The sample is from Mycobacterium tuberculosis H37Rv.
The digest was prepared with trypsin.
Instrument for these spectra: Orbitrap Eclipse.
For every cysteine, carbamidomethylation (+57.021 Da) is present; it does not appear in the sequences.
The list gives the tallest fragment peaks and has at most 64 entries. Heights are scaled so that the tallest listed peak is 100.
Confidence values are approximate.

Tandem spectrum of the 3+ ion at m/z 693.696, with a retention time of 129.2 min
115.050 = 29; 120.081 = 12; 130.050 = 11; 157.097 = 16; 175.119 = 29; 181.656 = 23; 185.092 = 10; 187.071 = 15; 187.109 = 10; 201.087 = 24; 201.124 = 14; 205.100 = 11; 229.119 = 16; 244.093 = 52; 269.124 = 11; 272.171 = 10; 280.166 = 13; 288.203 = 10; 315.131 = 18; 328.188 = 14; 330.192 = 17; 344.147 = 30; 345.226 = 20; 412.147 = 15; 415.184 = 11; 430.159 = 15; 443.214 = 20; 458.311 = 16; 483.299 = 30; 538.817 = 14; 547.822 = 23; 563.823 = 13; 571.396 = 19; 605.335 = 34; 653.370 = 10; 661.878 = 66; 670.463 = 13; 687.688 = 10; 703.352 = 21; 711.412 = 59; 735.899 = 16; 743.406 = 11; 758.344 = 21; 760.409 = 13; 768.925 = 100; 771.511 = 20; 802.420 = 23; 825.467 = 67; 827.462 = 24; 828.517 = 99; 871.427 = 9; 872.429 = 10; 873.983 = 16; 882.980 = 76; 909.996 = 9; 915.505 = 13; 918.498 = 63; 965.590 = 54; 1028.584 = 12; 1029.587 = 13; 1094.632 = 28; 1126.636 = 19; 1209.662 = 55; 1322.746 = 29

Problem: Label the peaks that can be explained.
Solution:
175.119  y1 +R
345.226  y3 +AV
458.311  y4 +L
571.396  y5 +L
670.463  y6 +V
771.511  y7 +T
965.590  y9 +HG
483.299  y9^2
1094.632  y10 +E
547.822  y10^2
1209.662  y11 +D
605.335  y11^2
1322.746  y12 +L
661.878  y12^2
711.412  y13^2 +V
768.925  y14^2 +D
825.467  y15^2 +L
882.980  y16^2 +D
918.498  y17^2 +A
115.050  b2 +GG
244.093  b3 +E
315.131  b4 +A
430.159  b5 +D
538.817  y10-H2O^2
653.370  y12-NH3^2
760.409  y14-NH3^2
873.983  y16-H2O^2
412.147  b5-H2O
687.688  parent-H2O^3
187.071  int GE
201.087  int EA
201.124  int TV
229.119  int DL
328.188  int LDV
344.147  int DLD
415.184  int ADLD
443.214  int DLDV

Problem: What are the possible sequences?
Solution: GGEADLDVLDEHGTVLLAVR, probability 99%

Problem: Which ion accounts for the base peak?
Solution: Ion: y14^2. m/z: 768.925. Corresponds to the last 14 residues (DVLDEHGTVLLAVR), charge 2+.